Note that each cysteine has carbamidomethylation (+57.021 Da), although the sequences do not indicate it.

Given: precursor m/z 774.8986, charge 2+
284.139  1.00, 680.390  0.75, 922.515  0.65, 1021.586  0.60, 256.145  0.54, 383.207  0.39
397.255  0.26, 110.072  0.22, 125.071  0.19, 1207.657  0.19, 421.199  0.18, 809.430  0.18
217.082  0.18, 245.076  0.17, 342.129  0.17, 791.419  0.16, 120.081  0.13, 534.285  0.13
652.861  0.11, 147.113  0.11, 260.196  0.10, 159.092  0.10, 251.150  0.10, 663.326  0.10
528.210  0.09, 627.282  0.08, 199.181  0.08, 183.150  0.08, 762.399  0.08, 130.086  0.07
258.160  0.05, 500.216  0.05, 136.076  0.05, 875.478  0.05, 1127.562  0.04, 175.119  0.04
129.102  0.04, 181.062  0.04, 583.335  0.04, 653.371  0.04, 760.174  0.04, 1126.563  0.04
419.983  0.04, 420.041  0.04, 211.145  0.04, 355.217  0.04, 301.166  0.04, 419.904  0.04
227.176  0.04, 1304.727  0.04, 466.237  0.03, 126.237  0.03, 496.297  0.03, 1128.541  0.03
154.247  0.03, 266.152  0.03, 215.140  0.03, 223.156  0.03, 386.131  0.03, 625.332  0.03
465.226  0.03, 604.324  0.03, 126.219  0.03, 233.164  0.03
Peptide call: DEPWVLEPWHIK
Confidence: firm, 99%
Other candidates: n/a
Mods: none
Molecular formula: C75H105N17O19
Calculated mass: 1547.7773 Da
Matched intensity: 81%
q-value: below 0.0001
From protein: Large ribosomal subunit protein bL9m (mRpL9, Q9VF89)
Taxon: Drosophila melanogaster
Neutral mass: 1547.783 Da
Residues whose order the peaks leave open: D1-E2
What each peak is:
284.139  1.00 internal-PW, 680.390  0.75 y(5), 922.515  0.65 y(7), 1021.586  0.60 y(8), 256.145  0.54 internal-PW-CO, 383.207  0.39 internal-PWV
397.255  0.26 y(3), 110.072  0.22 Imm-H, 125.071  0.19 unknown, 1207.657  0.19 y(9), 421.199  0.18 internal-PWH, 809.430  0.18 y(6)
217.082  0.18 a(2), 245.076  0.17 b(2), 342.129  0.17 b(3), 791.419  0.16 y(6)-H2O, 120.081  0.13 unknown, 534.285  0.13 internal-PWHI
652.861  0.11 y(10)++, 147.113  0.11 y(1), 260.196  0.10 y(2), 159.092  0.10 Imm-W, 251.150  0.10 internal-HI, 663.326  0.10 unknown
528.210  0.09 b(4), 627.282  0.08 b(5), 199.181  0.08 unknown, 183.150  0.08 unknown, 762.399  0.08 unknown, 130.086  0.07 y(1)-NH3
258.160  0.05 unknown, 500.216  0.05 a(4), 136.076  0.05 unknown, 875.478  0.05 unknown, 1127.562  0.04 unknown, 175.119  0.04 unknown
129.102  0.04 y(1)-H2O, 181.062  0.04 unknown, 583.335  0.04 y(4), 653.371  0.04 unknown, 760.174  0.04 unknown, 1126.563  0.04 unknown
419.983  0.04 unknown, 420.041  0.04 unknown, 211.145  0.04 unknown, 355.217  0.04 unknown, 301.166  0.04 unknown, 419.904  0.04 unknown
227.176  0.04 unknown, 1304.727  0.04 y(10), 466.237  0.03 unknown, 126.237  0.03 unknown, 496.297  0.03 unknown, 1128.541  0.03 unknown
154.247  0.03 unknown, 266.152  0.03 unknown, 215.140  0.03 unknown, 223.156  0.03 internal-HI-CO, 386.131  0.03 unknown, 625.332  0.03 internal-PWVLE
465.226  0.03 unknown, 604.324  0.03 y(9)++, 126.219  0.03 unknown, 233.164  0.03 unknown

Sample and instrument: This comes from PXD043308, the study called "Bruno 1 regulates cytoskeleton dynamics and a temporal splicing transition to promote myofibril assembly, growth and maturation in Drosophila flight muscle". Sample organism: Drosophila melanogaster. The sample: material: flight muscle. The proteins were cleaved with trypsin. Instrument and fragmentation method: Q Exactive HF, HCD.